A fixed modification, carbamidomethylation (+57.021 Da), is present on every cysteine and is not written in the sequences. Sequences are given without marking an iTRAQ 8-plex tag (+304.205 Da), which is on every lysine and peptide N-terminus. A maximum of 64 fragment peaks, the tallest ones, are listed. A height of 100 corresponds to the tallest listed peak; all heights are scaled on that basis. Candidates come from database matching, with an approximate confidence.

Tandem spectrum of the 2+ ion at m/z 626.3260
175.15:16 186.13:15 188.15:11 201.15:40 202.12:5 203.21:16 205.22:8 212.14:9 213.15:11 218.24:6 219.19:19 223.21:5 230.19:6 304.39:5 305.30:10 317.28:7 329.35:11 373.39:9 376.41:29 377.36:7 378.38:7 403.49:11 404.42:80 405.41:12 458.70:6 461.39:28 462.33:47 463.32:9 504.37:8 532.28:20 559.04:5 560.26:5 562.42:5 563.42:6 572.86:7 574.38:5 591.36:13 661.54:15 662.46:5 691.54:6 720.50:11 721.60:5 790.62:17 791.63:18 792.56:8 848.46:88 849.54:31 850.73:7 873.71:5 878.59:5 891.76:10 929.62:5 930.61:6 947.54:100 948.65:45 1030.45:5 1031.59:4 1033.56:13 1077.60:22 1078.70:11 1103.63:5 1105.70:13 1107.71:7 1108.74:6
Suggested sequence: VGAEETADR
Est. probability: 99%
Other candidates: n/a
Molecular formula: C44[13C]7H86N15[15N]O20 | Calculated monoisotopic mass: 1250.6409 Da | Matched intensity: 48% | Bonds covered: 6 of 8 | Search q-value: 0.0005 | Stretches of unproven order: T6-D8
Interpreted peaks:
175.15	y1
462.33	y4
591.36	y5
720.50	y6
848.46	y8
404.42	b1
461.39	b2
532.28	b3
661.54	b4
790.62	b5
1077.60	b8
574.38	y5-NH3
376.41	a1
504.37	a3
405.41	b1 isotope
463.32	y4 isotope
662.46	b4 isotope
721.60	y6 isotope
849.54	y8 isotope
1078.70	b8 isotope

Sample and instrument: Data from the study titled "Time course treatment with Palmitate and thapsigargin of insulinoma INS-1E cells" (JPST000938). Sample: Rattus rattus. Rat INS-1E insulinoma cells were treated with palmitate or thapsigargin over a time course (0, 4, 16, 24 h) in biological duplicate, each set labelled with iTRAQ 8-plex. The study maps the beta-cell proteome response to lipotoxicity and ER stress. Sample conditions: material: INS-1E insulinoma cells; strain: INS-1E. Protein digestion was performed with trypsin. MS/MS on LTQ Orbitrap Velos, fragmentation by CID. Low-resolution MS/MS; allow 0.5 m/z on fragment masses.